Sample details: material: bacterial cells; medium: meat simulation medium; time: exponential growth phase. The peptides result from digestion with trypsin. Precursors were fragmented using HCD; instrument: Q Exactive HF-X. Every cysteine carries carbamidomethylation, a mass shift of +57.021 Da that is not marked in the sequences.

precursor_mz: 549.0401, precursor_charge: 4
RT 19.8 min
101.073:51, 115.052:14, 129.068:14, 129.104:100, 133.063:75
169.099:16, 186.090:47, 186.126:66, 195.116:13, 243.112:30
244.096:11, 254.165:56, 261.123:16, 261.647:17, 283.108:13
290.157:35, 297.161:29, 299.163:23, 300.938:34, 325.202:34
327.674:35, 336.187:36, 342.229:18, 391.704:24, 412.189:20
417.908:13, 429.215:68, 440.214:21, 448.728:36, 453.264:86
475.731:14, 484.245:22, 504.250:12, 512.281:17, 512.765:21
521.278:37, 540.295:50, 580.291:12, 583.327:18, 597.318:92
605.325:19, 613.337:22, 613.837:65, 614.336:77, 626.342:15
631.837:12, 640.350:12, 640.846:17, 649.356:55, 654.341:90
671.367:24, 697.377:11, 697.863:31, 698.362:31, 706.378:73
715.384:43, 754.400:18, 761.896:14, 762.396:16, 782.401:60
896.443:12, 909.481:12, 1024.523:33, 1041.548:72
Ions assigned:
* 101.07 = imm. Q
* 115.05 = y1-H2O
* 129.07 = internal AG
* 133.06 = y1
* 169.10 = internal PA
* 186.09 = internal GQ
* 186.13 = internal GK
* 243.11 = y2-H2O
* 244.10 = y2-NH3
* 254.17 = b2
* 261.12 = y2
* 261.65 = b5-H2O++
* 290.16 = b6-H2O++
* 297.16 = internal PAQ
* 299.16 = b6++
* 325.20 = b3
* 327.67 = b7++
* 391.70 = b8++
* 412.19 = y4-NH3
* 429.22 = y4
* 440.21 = b9-NH3++
* 448.73 = b9++
* 453.26 = b4
* 475.73 = b10-NH3++
* 484.25 = b10++
* 512.77 = y10-NH3++
* 521.28 = y10++
* 540.30 = b5
* 580.29 = b6-NH3
* 597.32 = b6
* 605.33 = y12-NH3++
* 613.34 = internal PTQTGK
* 613.84 = y12++
* 614.34 = y6
* 626.34 = a7
* 640.35 = y13-H2O++
* 640.85 = y13-NH3++
* 649.36 = y13++
* 654.34 = b7
* 697.38 = y7-H2O
* 697.86 = y14-NH3++
* 698.36 = y7-NH3
* 706.38 = y14++
* 715.38 = y7
* 761.90 = y15-NH3++
* 762.40 = y15-NH3++ isotope
* 782.40 = b8
* 896.44 = b9
* 1024.52 = y10-NH3
* 1041.55 = y10
Putative IDs:
1) RPAQSGGQNAGKPTQTGKPAQN, 0.99
Molecular formula: C89H149N33O32 | Monoisotopic mass: 2192.1046 Da | Intensity explained: 84% | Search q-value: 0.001 | Protein's organism: Carnobacterium maltaromaticum